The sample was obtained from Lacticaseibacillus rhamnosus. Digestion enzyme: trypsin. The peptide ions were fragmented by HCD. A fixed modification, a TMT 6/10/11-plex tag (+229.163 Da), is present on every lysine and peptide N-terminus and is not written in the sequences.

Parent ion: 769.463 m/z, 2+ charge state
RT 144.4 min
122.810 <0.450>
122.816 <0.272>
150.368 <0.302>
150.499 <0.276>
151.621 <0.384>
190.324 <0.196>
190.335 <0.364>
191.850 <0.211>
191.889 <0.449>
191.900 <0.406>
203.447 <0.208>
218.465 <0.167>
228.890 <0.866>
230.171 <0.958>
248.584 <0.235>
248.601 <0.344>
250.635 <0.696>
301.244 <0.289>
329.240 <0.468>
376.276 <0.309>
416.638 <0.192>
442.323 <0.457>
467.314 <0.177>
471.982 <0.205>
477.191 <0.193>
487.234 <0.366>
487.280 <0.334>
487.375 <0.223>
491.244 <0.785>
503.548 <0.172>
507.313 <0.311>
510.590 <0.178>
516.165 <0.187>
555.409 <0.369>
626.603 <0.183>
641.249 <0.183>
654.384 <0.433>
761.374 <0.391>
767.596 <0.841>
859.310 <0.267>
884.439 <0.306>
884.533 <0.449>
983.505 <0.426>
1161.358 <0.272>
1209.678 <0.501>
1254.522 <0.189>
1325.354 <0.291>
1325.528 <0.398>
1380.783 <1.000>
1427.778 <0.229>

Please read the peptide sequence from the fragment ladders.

Converting the precursor at m/z 769.463 (2+) to neutral mass gives 1536.911 Da.

y ladder (C-terminus first), start = water + proton (19.018):
y1 376.276: +357.258 = K(+229.16)
y2 507.313: +131.037 = M
y3 654.384: +147.071 = F
y5 884.439: +230.055 = a mass that would fit D + D
y6 983.505: +99.066 = V
y8 1209.678: +226.173 = a mass that would fit L/I + L/I
MH+ - last y ion: 328.24 = V with the terminal +229.16

b ions in order from the N-terminus, measured from a proton (1.007):
b1 329.240: +328.233 = V with the terminal +229.16
b2 442.323: +113.083 = L/I
b3 555.409: +113.086 = L/I
b? 884.533: +329.124 = an open gap
Remaining mass between the last b ion and MH+ - H2O: 635.38 = an open gap

From these steps alone: VLLV[230.055]FMK. Any L could be I.

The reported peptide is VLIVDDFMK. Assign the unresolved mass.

Gap 230.055 -> DD (230.054)
Its calculated mass is 1536.899 Da, and the precursor gives 1536.911.

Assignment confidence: fairly high
Interpreted peaks:
ion	m/z
y1	376.276
y2	507.313
y3	654.384
y5	884.439
y6	983.505
y8	1209.678
b1	329.240
b2	442.323
b3	555.409
b6	884.533
a1	301.244
tag ion	230.171